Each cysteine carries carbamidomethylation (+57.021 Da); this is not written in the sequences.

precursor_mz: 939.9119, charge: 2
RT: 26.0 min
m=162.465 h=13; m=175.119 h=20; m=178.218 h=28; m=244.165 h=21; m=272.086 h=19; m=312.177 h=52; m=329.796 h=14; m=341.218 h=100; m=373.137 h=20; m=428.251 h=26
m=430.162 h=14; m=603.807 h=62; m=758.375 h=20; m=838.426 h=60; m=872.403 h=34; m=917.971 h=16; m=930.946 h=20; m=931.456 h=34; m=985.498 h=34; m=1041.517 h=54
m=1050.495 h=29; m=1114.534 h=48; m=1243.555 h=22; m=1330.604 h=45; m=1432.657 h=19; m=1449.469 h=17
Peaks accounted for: 244.165: y2 | 341.218: y3 | 428.251: y4 | 758.375: y7 | 872.403: y8 | 985.498: y9 | 1114.534: y10 | 1330.604: y12 | 430.162: b5-H2O
Likeliest peptide: SASSDTSEELNSQDSPPK
Reliability: probable, 90%
Modifications: none; Share of listed intensity explained: 41%; Bonds covered: 8 of 17; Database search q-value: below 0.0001; Organism: Homo sapiens; Neutral mass: 1877.809 Da

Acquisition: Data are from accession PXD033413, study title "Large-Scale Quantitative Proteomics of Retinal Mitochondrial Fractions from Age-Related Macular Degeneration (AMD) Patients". Species: Homo sapiens. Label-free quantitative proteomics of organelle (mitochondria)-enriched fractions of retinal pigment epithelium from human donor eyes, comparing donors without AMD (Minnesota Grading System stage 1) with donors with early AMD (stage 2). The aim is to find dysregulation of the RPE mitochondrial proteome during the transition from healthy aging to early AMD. Sample details: material: retinal pigment epithelium, organelle-enriched fraction; clinical group: early AMD (Minnesota Grading System stage 2). Cleavage enzyme: trypsin. Recorded on Orbitrap Fusion Lumos.